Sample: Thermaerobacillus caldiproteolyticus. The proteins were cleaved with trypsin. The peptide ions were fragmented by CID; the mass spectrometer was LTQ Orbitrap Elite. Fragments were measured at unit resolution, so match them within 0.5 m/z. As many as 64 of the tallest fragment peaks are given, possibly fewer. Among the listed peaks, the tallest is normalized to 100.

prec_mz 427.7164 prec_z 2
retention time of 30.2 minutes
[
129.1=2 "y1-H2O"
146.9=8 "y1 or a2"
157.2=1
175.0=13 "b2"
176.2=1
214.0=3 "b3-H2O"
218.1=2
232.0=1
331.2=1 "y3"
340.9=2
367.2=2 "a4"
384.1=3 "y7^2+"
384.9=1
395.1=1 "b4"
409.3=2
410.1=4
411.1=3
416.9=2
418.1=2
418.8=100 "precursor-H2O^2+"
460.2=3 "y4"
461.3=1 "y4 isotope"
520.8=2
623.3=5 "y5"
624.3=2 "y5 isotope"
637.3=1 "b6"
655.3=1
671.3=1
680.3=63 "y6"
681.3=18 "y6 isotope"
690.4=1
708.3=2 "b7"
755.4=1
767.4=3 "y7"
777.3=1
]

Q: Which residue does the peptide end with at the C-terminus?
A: It is lysine (K).

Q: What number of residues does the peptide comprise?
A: Peptide length = 8 residues.

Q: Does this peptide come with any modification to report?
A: No, nothing to report.

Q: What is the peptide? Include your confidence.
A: SSGYELAK (confidence 0.99)

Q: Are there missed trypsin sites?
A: Missed sites: 0.

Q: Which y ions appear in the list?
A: y3, y4, y5, y6 and y7.